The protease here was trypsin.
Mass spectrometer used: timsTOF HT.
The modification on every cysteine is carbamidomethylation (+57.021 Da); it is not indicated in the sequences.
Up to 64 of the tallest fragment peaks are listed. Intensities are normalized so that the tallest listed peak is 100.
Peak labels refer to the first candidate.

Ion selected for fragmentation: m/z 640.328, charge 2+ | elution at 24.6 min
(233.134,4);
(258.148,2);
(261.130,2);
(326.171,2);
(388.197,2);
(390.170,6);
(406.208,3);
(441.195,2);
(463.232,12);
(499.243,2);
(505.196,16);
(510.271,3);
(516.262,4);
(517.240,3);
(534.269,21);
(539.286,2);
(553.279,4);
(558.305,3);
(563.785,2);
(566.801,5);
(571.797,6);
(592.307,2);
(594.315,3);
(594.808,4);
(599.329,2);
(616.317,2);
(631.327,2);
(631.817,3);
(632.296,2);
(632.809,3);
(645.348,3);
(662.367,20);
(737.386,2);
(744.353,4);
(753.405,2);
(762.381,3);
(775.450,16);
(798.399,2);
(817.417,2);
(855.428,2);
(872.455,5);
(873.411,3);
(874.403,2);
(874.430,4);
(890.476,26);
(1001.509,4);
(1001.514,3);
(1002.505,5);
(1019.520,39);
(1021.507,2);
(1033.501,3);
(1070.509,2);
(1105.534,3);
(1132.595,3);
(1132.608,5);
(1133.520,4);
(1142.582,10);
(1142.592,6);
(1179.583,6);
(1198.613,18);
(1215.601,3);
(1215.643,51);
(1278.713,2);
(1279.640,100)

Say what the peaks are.
precursor+	1279.640
y9+	1019.520
y8+	890.476
y5+	534.269
y6+	662.367
y7+	775.450
b4+	505.196
y4+	463.232
b3+	390.170
y9-NH3+	1002.505
y8-H2O+	872.455
y10+	1132.608
y10++	566.801
y9-H2O+	1001.509
b8+	874.430
a2+	233.134
b10+	1133.520
y9++	510.271
y3+	406.208
y5-NH3+	517.240
a10+	1105.534
precursor-NH3++	631.817
y6-NH3+	645.348
b2+	261.130
precursor-H2O++	631.327
b7+	817.417
y2-NH3+	258.148
b4-CH4SO+	441.195
b3-CH4SO+	326.171

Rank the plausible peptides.
M[+15.9949]LEDLKAGMQK
Confidence: near certain